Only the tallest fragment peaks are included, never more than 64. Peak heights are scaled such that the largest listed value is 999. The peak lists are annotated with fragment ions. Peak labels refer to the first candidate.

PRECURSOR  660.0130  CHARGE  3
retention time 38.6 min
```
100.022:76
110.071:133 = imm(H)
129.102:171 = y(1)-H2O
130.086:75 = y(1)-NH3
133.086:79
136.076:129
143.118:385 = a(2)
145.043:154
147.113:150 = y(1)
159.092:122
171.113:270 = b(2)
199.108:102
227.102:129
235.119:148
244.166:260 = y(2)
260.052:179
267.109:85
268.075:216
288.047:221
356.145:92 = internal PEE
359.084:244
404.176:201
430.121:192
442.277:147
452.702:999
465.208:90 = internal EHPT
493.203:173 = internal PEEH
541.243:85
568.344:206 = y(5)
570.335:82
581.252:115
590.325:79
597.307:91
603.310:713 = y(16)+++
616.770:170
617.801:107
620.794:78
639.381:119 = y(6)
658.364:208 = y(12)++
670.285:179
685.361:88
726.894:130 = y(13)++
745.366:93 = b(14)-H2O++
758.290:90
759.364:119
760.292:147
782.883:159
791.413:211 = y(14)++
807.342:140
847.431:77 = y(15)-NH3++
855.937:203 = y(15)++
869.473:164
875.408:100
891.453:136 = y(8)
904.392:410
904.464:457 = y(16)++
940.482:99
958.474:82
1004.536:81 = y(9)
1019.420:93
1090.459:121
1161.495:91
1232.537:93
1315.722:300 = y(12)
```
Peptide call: VAPEEHPTLLTEAPLNPK with a sodium ion in place of a proton (+21.982 Da); the site is not settled
Assignment confidence: very likely, 90%

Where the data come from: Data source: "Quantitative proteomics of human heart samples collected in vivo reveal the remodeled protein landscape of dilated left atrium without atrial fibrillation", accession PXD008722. Origin (species): Homo sapiens. The sample: material: right atrium biopsy; clinical group: mitral valve regurgitation; fraction: 7. Digestion was done with trypsin. Peptides were fragmented with HCD and the spectra were recorded on Q Exactive.